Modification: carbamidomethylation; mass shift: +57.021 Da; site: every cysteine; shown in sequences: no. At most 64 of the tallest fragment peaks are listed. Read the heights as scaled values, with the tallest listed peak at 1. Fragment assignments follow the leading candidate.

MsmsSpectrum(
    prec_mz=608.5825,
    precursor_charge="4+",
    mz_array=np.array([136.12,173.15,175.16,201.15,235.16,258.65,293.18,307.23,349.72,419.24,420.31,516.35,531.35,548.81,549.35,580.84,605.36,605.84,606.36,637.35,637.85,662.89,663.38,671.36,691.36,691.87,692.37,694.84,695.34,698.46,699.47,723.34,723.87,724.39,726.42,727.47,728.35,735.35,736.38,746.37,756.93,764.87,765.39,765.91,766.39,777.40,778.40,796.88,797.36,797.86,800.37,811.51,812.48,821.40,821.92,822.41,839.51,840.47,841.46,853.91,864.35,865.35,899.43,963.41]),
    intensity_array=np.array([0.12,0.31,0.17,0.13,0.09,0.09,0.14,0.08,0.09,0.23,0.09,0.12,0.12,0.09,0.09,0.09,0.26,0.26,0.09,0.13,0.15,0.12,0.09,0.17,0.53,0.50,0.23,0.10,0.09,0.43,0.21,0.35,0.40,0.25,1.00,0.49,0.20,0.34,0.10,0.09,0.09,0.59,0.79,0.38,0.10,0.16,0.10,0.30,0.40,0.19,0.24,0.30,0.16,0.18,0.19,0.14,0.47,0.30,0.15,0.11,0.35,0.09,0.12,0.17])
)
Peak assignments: 136.12 (imm(Y)) | 175.16 (y1) | 235.16 (a2) | 258.65 (b4++) | 307.23 (b5++) | 419.24 (b3) | 516.35 (b4) | 580.84 (y9++) | 637.35 (y10++) | 694.84 (y11++) | 723.34 (y12++) | 726.42 (b6) | 727.47 (b6 isotope) | 756.93 (y19+++) | 797.36 (y13++) | 839.51 (b7) | 840.47 (b7 isotope) | 853.91 (y14++)
Putative peptide: YVRPPIIFGDIYRPHAM[Oxidation]TIR
Conf.: 99%
Close rivals: none
Molecular formula: C113H175N31O27S | Monoisotopic mass: 2430.2994 Da | Precursor error: +0.6 ppm | Source protein: 5-methyltetrahydropteroyltriglutamate--homocysteine methyltransferase (metE, Q117R7) | Organism: Trichodesmium erythraeum | Measured neutral mass: 2430.301 Da | Order taken from the database: V2-R3, Y12-I19

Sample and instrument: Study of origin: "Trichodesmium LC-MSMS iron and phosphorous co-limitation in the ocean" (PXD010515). Sample source (organism): Trichodesmium erythraeum IMS101. Experimental condition: strain: IMS101. Proteolysis: trypsin. Measurements were performed with Orbitrap Fusion as the instrument. MS2 resolution: low (0.5 m/z tolerance).